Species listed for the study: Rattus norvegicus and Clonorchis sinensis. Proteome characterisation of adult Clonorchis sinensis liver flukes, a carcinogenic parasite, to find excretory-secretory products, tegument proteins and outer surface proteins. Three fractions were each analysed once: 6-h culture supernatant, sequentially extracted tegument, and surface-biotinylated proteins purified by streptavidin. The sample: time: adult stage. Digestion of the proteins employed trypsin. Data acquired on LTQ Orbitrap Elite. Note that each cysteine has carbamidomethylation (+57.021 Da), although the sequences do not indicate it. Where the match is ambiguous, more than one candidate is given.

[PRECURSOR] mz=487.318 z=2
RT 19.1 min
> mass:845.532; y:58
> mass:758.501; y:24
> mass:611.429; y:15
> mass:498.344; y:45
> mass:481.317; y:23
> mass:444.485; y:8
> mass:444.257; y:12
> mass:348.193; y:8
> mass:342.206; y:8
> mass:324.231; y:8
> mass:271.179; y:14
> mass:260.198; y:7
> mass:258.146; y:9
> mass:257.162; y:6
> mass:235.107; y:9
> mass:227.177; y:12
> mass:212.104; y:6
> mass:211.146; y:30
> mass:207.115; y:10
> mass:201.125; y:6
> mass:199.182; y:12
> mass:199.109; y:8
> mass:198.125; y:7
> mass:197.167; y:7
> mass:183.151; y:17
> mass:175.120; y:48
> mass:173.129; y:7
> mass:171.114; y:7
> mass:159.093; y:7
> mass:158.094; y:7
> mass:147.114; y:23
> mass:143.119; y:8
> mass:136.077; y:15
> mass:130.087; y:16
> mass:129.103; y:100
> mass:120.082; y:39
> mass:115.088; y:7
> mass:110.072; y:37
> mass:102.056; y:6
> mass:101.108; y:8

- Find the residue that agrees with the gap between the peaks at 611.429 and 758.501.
  The distance between the peaks is 147.072, which fits the residue mass of phenylalanine (F), 147.068.

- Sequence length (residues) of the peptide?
  8 residues in total.

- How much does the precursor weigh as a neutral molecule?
  Result 972.621 Da; calc: (m/z − 1.00728) × 2.

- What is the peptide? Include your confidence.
  KSFLPLLR (prob. 99%)

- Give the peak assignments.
  101.108 [a1] | 120.082 [F immonium] | 158.094 [y1-NH3] | 175.120 [y1] | 183.151 [internal LP-CO] | 198.125 [b2-H2O] | 199.109 [b2-NH3] | 199.182 [internal LL-CO] | 211.146 [internal LP] | 227.177 [internal LL] | 271.179 [y2-NH3] | 324.231 [internal LPL] | 348.193 [internal SFL] | 481.317 [y4-NH3] | 498.344 [y4] | 611.429 [y5] | 758.501 [y6] | 845.532 [y7]

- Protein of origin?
  D-beta-hydroxybutyrate dehydrogenase, mitochondrial (Bdh1, P29147, Rattus norvegicus), residues 177 to 184.